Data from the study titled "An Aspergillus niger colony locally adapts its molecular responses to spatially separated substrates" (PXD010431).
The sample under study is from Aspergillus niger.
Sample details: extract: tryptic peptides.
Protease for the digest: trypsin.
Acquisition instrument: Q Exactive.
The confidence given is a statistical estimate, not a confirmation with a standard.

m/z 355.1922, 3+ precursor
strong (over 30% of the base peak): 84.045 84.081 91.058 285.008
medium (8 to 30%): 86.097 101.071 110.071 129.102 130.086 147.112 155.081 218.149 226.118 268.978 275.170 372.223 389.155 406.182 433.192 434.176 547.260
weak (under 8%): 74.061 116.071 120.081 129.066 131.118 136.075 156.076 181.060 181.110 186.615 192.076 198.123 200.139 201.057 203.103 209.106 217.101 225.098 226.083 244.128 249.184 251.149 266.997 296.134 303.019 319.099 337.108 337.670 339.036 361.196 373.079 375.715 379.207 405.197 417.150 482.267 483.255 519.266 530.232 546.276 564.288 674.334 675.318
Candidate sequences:
- QNAHLQPGAK (99%)
Mods: none
Error: -2.1 ppm
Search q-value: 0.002
Precursor neutral mass: 1062.555 Da
Peptide ends: one end was not made by the enzyme
Order not fixed by the main ion series: Q1-A3, H4-L5
Peak identities: 147.112 y1 +K, 74.061 y1 2+, 218.149 y2 +A, 275.170 y3 +G, 372.223 y4 +P, 186.615 y4 2+, 375.715 y7 2+ +HLQ, 564.288 b5, 129.102 y1-H2O, 130.086 y1-NH3, 200.139 y2-H2O, 483.255 y5-NH3, 225.098 b2-H2O, 226.083 b2-NH3, 296.134 b3-H2O, 433.192 b4-H2O, 434.176 b4-NH3, 217.101 b4-H2O 2+, 546.276 b5-H2O, 547.260 b5-NH3, 674.334 b6-H2O, 675.318 b6-NH3, 337.670 b6-H2O 2+, 101.071 a1, 226.118 internal PGA, 379.207 internal HLQ, 84.045 immonium Q-NH3, 84.081 immonium K-NH3, 86.097 immonium L/I, 110.071 immonium H